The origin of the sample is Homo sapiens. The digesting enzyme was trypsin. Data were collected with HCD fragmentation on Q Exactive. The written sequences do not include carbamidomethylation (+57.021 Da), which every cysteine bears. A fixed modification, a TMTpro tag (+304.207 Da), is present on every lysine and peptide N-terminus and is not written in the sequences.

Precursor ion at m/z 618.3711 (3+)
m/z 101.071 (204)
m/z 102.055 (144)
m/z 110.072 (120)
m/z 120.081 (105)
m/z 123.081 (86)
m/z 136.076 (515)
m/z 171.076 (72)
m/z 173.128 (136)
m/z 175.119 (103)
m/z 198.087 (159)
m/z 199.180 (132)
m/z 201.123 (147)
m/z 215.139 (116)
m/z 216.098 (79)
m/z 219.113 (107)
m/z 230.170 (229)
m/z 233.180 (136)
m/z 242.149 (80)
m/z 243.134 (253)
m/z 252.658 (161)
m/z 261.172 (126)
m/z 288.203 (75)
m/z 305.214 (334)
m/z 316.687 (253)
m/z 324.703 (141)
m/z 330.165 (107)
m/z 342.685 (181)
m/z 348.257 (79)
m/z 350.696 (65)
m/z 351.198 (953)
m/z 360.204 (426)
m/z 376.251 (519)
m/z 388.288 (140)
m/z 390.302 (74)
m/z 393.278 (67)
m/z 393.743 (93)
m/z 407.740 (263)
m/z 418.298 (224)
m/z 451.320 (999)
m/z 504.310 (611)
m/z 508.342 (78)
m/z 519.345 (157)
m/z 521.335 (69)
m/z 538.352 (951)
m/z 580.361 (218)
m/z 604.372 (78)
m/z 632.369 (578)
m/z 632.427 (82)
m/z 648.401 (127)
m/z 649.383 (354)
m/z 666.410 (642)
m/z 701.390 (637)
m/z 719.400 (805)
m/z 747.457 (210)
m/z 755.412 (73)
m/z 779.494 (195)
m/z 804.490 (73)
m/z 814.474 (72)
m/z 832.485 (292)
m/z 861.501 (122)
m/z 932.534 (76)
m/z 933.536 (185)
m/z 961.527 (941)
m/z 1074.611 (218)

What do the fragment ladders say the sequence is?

Since the precursor at m/z 618.3711 has charge 3+, its neutral mass is 1852.091 Da.

y series, C-terminal end first, starting from the mass of water plus a proton (19.018):
y1 451.320: +432.302 = K(+304.21)
y2 538.352: +87.032 = S
y3 666.410: +128.058 = Q
y4 779.494: +113.084 = L/I
Remaining mass between the last y ion and MH+: 1073.60 = an open gap

The b series goes from the N-terminus, and its starting value is a proton (1.007):
b1 376.251: +375.244 = A with the terminal +304.21
b2 504.310: +128.059 = Q
b3 632.369: +128.059 = Q
b4 719.400: +87.031 = S
b5 832.485: +113.085 = L/I
b6 961.527: +129.042 = E
b7 1074.611: +113.084 = L/I

Peptide matched to the spectrum: AQQSLELIQSK, computed mass 1852.092 Da. The ladders do not distinguish L from I.

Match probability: 0.99
Fragment annotation: 101.071: Q immonium, 102.055: E immonium, 173.128: int. SL-CO, 198.087: int. QS-H2O, 201.123: int. SL, 215.139: int. LE-CO, 216.098: int. QS, 242.149: int. IQ, 243.134: int. LE, 305.214: intact tag, 324.703: y3-H2O++, 330.165: int. SLE, 348.257: a1, 376.251: b1, 451.320: y1, 504.310: b2, 538.352: y2, 604.372: a3, 632.369: b3, 648.401: y3-H2O, 649.383: y3-NH3, 666.410: y3, 701.390: b4-H2O, 719.400: b4, 779.494: y4, 804.490: a5, 814.474: b5-H2O, 832.485: b5, 933.536: a6, 961.527: b6, 1074.611: b7